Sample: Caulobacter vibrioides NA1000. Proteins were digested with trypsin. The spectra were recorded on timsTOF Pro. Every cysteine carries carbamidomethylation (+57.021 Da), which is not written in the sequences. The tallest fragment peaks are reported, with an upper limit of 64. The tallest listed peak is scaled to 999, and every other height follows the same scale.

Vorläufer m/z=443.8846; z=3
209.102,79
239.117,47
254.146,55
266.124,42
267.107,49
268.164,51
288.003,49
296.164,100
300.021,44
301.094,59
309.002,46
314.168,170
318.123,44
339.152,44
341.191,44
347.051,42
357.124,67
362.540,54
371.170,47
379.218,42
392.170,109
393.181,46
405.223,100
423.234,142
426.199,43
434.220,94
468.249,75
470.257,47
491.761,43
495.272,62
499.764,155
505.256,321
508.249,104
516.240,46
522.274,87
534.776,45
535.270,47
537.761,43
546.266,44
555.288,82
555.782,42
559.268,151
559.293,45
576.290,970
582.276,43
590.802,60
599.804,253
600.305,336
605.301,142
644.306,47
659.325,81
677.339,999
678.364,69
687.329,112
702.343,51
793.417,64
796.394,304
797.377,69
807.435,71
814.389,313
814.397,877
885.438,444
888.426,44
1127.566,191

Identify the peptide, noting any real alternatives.
MAELAHTALGCR
Estimated confidence: 99%

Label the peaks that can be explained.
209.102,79 AH internal
239.117,47 none
254.146,55 none
266.124,42 none
267.107,49 none
268.164,51 none
288.003,49 none
296.164,100 none
300.021,44 none
301.094,59 none
309.002,46 none
314.168,170 AEL internal
318.123,44 y2-NH3
339.152,44 none
341.191,44 none
347.051,42 none
357.124,67 none
362.540,54 none
371.170,47 none
379.218,42 none
392.170,109 y3
393.181,46 none
405.223,100 none
423.234,142 LAHT internal
426.199,43 none
434.220,94 y8-H2O²⁺
468.249,75 none
470.257,47 none
491.761,43 none
495.272,62 none
499.764,155 y9²⁺
505.256,321 y4
508.249,104 none
516.240,46 b5
522.274,87 none
534.776,45 none
535.270,47 none
537.761,43 none
546.266,44 none
555.288,82 y10-H2O²⁺
555.782,42 none
559.268,151 y5-NH3
559.293,45 none
576.290,970 y5
582.276,43 none
590.802,60 y11-H2O²⁺
599.804,253 y11²⁺
600.305,336 y11²⁺ iso1
605.301,142 none
644.306,47 none
659.325,81 y6-H2O
677.339,999 y6
678.364,69 none
687.329,112 none
702.343,51 none
793.417,64 none
796.394,304 y7-H2O
797.377,69 y7-NH3
807.435,71 none
814.389,313 none
814.397,877 y7
885.438,444 y8
888.426,44 none
1127.566,191 y10

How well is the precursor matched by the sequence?
Error in ppm: -0.7 (calculated m/z 443.8849).

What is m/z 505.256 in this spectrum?
The signal at m/z 505.256 corresponds to y4, namely the last 4 residues (LGCR), charge 1+.